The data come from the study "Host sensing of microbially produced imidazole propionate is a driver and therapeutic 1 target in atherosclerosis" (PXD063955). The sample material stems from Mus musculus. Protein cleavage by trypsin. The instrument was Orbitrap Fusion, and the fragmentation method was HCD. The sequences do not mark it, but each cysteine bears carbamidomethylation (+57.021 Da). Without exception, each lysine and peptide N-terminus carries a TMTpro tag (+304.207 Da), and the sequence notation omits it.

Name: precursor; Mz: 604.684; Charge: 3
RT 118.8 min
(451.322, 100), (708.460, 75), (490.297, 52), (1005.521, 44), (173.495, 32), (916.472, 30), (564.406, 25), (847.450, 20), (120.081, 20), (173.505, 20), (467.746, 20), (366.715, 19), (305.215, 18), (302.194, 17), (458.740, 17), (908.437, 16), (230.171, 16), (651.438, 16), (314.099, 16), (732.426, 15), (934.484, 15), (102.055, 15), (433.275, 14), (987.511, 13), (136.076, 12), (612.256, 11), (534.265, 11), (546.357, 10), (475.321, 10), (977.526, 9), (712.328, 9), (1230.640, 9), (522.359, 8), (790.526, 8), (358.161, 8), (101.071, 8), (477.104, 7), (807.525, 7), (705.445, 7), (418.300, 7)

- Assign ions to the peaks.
  451.32 [y1], 564.41 [y2], 651.44 [y3], 708.46 [y4], 807.53 [y5], 490.30 [b2], 732.43 [b4], 847.45 [b5], 934.48 [b6], 1005.52 [b7], 916.47 [b6-18], 987.51 [b7-18], 1230.64 [b10-18], 977.53 [a7], 358.16 [internal-LED], 101.07 [Q immonium], 102.06 [E immonium], 305.22 [tag ion]

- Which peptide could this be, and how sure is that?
  - GQLEDSAVGSLK, probability 0.99

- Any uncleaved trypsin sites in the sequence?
  No missed sites.

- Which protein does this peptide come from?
  Sorting nexin-16 (Snx16, Q8C080), residues 42 to 53.

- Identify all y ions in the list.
  y1, y2, y3, y4 and y5.

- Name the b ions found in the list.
  b2, b4, b5, b6 and b7.